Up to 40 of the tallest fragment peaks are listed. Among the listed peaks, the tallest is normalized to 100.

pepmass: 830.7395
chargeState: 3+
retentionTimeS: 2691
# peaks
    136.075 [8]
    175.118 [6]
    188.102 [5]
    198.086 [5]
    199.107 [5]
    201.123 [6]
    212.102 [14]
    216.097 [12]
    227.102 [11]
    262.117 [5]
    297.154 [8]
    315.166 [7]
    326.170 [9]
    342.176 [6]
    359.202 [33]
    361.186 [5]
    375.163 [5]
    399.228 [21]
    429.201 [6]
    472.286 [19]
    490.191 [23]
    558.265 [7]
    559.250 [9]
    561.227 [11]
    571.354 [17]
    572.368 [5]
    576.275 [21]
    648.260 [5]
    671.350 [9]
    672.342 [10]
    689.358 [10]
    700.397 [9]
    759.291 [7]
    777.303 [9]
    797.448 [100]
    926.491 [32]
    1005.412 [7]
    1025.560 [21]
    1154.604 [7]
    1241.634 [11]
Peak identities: {"y_1 +R": 175.118, "y_3 +PS": 359.202, "y_4 +L": 472.286, "y_5 +V": 571.354, "y_6 +E": 700.397, "y_7 +P": 797.448, "y_7^2": 399.228, "y_8 +E": 926.491, "y_9 +V": 1025.560, "y_10 +E": 1154.604, "y_11 +S": 1241.634, "b_2 +NT": 216.097, "b_3 +V": 315.166, "b_5 +NF": 576.275, "b_6 +I": 689.358, "y_3-NH3": 342.176, "b_2-H2O": 198.086, "b_3-H2O": 297.154, "b_5-H2O": 558.265, "b_5-NH3": 559.250, "b_6-H2O": 671.350, "a_2": 188.102, "internal EP-CO": 199.107, "internal TV": 201.123, "internal PN": 212.102, "internal EP": 227.102, "internal NF": 262.117, "internal VEP": 326.170, "internal VNF": 361.186, "internal PNY": 375.163, "internal PNYD": 490.191, "internal PNYDA": 561.227, "internal PNYDAS": 648.260, "immonium Y": 136.075}
Best hit: NTVNFIPNYDASEVEPEVLPSR
Reliability: high, 99%
Mods: none
Chemical formula: C110H168N28O38
Theoretical neutral mass: 2489.2074 Da
Error: -4.3 ppm
Backbone bonds with an ion: 14 of 21
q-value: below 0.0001
Measured neutral mass: 2489.197 Da
Order taken from the database: N1-T2, N4-F5, P7-A11, P20-S21

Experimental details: Proteins were subjected to digestion with trypsin. Spectra were recorded on Orbitrap Exploris 480 using HCD fragmentation.